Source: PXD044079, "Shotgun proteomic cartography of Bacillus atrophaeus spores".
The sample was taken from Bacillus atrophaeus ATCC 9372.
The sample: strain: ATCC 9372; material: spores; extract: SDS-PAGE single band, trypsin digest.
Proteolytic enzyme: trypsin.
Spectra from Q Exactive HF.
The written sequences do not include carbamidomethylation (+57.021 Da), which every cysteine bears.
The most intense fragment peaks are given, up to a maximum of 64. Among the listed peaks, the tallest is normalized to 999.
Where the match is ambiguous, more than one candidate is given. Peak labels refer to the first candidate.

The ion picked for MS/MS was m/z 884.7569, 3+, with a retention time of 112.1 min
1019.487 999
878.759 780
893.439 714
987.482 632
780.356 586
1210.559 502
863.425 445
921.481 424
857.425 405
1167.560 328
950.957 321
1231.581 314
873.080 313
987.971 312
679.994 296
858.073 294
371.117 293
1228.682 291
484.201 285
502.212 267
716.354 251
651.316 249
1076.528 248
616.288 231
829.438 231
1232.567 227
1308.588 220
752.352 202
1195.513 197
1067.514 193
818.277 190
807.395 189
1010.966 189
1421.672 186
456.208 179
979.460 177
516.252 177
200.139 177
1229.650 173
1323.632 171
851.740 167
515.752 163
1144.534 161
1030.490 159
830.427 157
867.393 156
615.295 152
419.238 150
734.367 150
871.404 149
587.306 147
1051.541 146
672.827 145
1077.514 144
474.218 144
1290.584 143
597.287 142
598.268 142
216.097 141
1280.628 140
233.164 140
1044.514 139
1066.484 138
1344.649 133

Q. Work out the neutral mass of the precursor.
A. It is 2651.249 Da, since (m/z − 1.00728) × 3 gives that value.

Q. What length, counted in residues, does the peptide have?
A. 23 residues long.

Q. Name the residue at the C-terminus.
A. That is arginine (R).

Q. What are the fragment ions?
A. 371.117 -> b4-H2O; 474.218 -> a5; 484.201 -> b5-H2O; 502.212 -> b5; 515.752 -> y8++; 516.252 -> y8++ iso1; 597.287 -> b6-H2O; 598.268 -> b11++; 615.295 -> b6; 616.288 -> y10++; 651.316 -> y5; 672.827 -> y11++; 716.354 -> y6-CH4SO; 752.352 -> b7; 780.356 -> y6; 829.438 -> y7-CH4SO; 863.425 -> prec-CH4SO+++; 867.393 -> b8; 871.404 -> b16-H2O++; 878.759 -> prec-H2O+++; 893.439 -> y7; 950.957 -> y16++; 987.482 -> y17-CH4SO++; 1010.966 -> y17-NH3++; 1019.487 -> y17++; 1030.490 -> y8; 1066.484 -> b10; 1067.514 -> y18-NH3++; 1144.534 -> y9; 1195.513 -> b11; 1231.581 -> y10; 1290.584 -> b12-H2O; 1308.588 -> b12; 1344.649 -> y11; 1421.672 -> b13

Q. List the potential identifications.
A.
* ESGDLIHDAQELISNHLETVM[Oxidation]ER (very strong, 99%)

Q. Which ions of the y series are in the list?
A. y5, y6, y7, y8, y9, y10, y11, y16 and y17.

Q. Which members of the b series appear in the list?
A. b5, b6, b7, b8, b10, b11, b12 and b13.

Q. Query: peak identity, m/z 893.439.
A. The peak at m/z 893.439 is assigned to y7, which represents the last 7 residues (LETVMER), charge 1+.

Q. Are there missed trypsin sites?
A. No.